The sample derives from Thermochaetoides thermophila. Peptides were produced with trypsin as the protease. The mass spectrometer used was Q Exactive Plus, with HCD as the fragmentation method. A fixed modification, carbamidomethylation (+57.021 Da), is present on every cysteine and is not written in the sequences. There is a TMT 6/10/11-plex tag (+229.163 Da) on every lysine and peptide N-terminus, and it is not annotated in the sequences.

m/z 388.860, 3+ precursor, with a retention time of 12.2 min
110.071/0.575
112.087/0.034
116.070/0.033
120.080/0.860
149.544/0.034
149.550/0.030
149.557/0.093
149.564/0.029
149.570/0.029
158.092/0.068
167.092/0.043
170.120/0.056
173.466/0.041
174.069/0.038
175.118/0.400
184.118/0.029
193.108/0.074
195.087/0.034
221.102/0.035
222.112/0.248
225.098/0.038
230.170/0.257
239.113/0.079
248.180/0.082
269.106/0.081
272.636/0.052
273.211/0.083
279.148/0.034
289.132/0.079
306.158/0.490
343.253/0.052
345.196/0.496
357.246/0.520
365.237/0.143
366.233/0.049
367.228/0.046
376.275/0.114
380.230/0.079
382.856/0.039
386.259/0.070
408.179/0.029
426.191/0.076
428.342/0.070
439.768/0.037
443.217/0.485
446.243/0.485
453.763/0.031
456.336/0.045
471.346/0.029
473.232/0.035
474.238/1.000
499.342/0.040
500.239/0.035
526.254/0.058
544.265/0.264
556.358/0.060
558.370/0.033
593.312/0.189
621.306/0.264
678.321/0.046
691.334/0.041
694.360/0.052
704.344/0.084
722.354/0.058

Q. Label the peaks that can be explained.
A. imm H 110.071, imm R-NH3 112.087, imm F 120.080, y1-NH3 158.092, y1 175.118, internal TH-H2O 221.102, y3++ 222.112, cleaved tag 230.170, internal TH 239.113, internal HM 269.106, y4++ 272.636, y2-NH3 289.132, y2 306.158, b1 345.196, prec-H2O+++ 382.856, y3-NH3 426.191, y3 443.217, a2 446.243, b2 474.238, y4-H2O 526.254, y4 544.265, a3 593.312, b3 621.306, y5 691.334, a4 694.360, b4-H2O 704.344, b4 722.354

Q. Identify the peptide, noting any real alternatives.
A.
1) DEFTHMR, 0.99

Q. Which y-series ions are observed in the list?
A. y1, y2, y3, y4 and y5.

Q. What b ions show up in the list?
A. b1, b2, b3 and b4.